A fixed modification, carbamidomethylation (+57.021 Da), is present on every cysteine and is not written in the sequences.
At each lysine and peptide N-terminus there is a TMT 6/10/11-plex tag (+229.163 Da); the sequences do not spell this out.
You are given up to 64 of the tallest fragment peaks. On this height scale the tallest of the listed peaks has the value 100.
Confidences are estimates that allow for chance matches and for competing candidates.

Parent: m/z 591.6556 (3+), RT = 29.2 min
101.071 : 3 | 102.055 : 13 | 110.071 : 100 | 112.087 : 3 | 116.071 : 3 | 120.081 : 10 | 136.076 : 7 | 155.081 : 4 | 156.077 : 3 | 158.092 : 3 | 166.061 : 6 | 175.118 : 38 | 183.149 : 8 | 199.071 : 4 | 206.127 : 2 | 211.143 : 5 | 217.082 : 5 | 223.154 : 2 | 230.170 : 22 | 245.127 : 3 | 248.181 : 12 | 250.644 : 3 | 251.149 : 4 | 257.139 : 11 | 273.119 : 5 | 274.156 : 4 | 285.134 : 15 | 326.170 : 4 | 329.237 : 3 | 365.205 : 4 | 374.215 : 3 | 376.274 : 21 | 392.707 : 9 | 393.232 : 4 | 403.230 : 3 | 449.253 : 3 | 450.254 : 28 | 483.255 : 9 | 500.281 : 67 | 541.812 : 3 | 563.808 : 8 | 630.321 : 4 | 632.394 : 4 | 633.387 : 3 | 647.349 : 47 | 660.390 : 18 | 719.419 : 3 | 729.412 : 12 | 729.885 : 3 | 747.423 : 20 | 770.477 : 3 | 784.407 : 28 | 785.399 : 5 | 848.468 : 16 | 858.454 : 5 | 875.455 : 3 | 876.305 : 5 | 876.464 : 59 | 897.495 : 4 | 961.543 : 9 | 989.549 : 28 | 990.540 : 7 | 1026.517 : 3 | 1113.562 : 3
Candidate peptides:
1) YGPLSEIHFPIDR (99%)
Modifications: only the fixed ones
Bond coverage: 10 of 12
Precursor neutral mass: 1771.945 Da
Peak identities:
101.071 : 3 "?" | 102.055 : 13 "Imm-E" | 110.071 : 100 "Imm-H" | 112.087 : 3 "Imm-R-NH3" | 116.071 : 3 "?" | 120.081 : 10 "Imm-F" | 136.076 : 7 "Imm-Y" | 155.081 : 4 "GP internal" | 156.077 : 3 "?" | 158.092 : 3 "y1-NH3" | 166.061 : 6 "?" | 175.118 : 38 "y1" | 183.149 : 8 "PL-CO internal" | 199.071 : 4 "SE-H2O internal" | 206.127 : 2 "?" | 211.143 : 5 "PL internal" | 217.082 : 5 "SE internal" | 223.154 : 2 "IH-CO internal" | 230.170 : 22 "tag ion" | 245.127 : 3 "FP internal" | 248.181 : 12 "?" | 250.644 : 3 "y4 2+" | 251.149 : 4 "IH internal" | 257.139 : 11 "HF-CO internal" | 273.119 : 5 "y2-NH3" | 274.156 : 4 "?" | 285.134 : 15 "HF internal" | 326.170 : 4 "PID internal" | 329.237 : 3 "?" | 365.205 : 4 "?" | 374.215 : 3 "?" | 376.274 : 21 "?" | 392.707 : 9 "y6 2+" | 393.232 : 4 "b1" | 403.230 : 3 "y3" | 449.253 : 3 "y7 2+" | 450.254 : 28 "b2" | 483.255 : 9 "y4-NH3" | 500.281 : 67 "y4" | 541.812 : 3 "?" | 563.808 : 8 "b8 2+" | 630.321 : 4 "y5-NH3" | 632.394 : 4 "a4" | 633.387 : 3 "?" | 647.349 : 47 "y5" | 660.390 : 18 "b4" | 719.419 : 3 "?" | 729.412 : 12 "b5-H2O" | 729.885 : 3 "?" | 747.423 : 20 "b5" | 770.477 : 3 "?" | 784.407 : 28 "y6" | 785.399 : 5 "?" | 848.468 : 16 "a6" | 858.454 : 5 "b6-H2O" | 875.455 : 3 "?" | 876.305 : 5 "?" | 876.464 : 59 "b6" | 897.495 : 4 "y7" | 961.543 : 9 "?" | 989.549 : 28 "b7" | 990.540 : 7 "?" | 1026.517 : 3 "?" | 1113.562 : 3 "y9"

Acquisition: The sample was taken from Gallus gallus. Digestion of the proteins employed trypsin. Instrument: Q Exactive Plus, HCD.